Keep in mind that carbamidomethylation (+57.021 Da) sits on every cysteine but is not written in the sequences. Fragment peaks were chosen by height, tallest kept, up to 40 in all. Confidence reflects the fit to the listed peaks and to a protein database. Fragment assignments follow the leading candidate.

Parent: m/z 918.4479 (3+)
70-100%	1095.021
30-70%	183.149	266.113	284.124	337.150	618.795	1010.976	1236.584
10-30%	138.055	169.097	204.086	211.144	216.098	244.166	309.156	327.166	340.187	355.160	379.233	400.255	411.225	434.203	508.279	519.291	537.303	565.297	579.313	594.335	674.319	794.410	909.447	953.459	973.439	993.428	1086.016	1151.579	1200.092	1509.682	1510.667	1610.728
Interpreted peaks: y2 244.166, y3 400.255, y5 594.335, y7 794.410, y8 909.447, y11 1236.584, y11 2+ 618.795, y14 1509.682, y15 1610.728, y19 2+ 1010.976, y21 2+ 1095.021, y23 2+ 1200.092, b3 284.124, b4 355.160, b6 565.297, y12-H2O 2+ 674.319, y21-H2O 2+ 1086.016, b3-H2O 266.113, b4-H2O 337.150, b5-H2O 434.203, a4 327.166, a6 537.303, internal PA 169.097, internal PI-CO 183.149, internal PI 211.144, internal PLE 340.187, internal PAPI 379.233, internal APLE 411.225, internal PAPLE 508.279, internal PAPLEA 579.313
Best candidate: EGPAPIPAPLEATGSEPTEDAEGHK[+27.9949]PK
Certainty: high, 90%
PTMs: formylation on K25
Formula: C119H185N31O44
Theoretical neutral mass: 2752.3192 Da
Precursor error: +1.0 ppm
Share of listed intensity explained: 85%
Bond coverage: 12 of 26
From protein: Na(+)/H(+) exchange regulatory cofactor NHE-RF3 (Pdzk1, Q9JIL4)
Order not shown by the fragments: E1-P3, P5-I6, P7-A8, P9-A12, G14-E16, P17-E19, A21-E22, G23-H24, P26-K27

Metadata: Species of origin: Mus musculus. Label-free quantitative proteomics of integral membrane fractions from brain and other organs of adult wild-type mice, used to compare the abundance of calcium transport systems (PMCA, NCX, SERCA) across tissues. There is one run per tissue. Conditions of this sample: genotype: wild type; material: kidney; extract: integral membrane fraction (carbonate-extracted); time: adult. Digestion: trypsin.